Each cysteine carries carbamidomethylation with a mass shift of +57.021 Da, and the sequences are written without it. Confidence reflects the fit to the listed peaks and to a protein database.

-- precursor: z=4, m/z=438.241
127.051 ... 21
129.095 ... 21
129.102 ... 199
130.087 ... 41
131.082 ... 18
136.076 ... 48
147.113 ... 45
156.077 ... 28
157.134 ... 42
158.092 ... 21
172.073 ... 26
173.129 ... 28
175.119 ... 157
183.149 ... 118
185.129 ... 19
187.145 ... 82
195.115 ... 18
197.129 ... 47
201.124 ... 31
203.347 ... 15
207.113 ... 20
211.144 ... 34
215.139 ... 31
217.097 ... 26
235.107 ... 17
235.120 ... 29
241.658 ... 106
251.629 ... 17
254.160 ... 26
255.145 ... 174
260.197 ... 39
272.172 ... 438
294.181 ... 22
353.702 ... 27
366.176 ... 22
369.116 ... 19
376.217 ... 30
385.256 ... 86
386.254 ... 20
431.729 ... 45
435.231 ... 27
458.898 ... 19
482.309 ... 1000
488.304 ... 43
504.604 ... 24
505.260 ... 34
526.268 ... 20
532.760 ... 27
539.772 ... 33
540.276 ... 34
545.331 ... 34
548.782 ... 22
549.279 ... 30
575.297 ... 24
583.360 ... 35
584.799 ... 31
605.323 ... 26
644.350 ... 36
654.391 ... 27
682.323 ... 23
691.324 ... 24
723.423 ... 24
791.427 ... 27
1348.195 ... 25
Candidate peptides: {"GNKPHSLQFSATPIPR": "near certain"}
Formula: C78H124N24O22 | Intensity explained: 68% | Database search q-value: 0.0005 | Source protein: ATP-dependent DNA helicase RecG (recG, O26051) | Position in protein: 374-389 | Taxon: Helicobacter pylori | Neutral mass: 1748.935 Da | Order not fixed by the main ion series: G1-N2, K3-Q8
Fragment matches:
482.309 → y4+
272.172 → y2+
255.145 → y2-NH3+
175.119 → y1+
183.149 → internal-PI-CO
241.658 → y4++
385.256 → y3+
431.729 → b8++
583.360 → y5+
540.276 → b10-H2O++ isotope
211.144 → internal-PI
505.260 → b9++
539.772 → b10-H2O++
201.124 → internal-SL
549.279 → b10++ isotope
235.120 → internal-PH
173.129 → internal-SL-CO
654.391 → y6+
435.231 → internal-PHSL
172.073 → b2+
217.097 → internal-FS-H2O
254.160 → y2-H2O+
575.297 → b11-H2O++
548.782 → b10++
158.092 → y1-NH3+
207.113 → internal-FS-CO
235.107 → internal-FS

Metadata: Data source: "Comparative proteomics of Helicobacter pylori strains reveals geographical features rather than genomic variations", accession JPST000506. Conditions of this sample: organism: Helicobacter pylori. Enzyme: trypsin.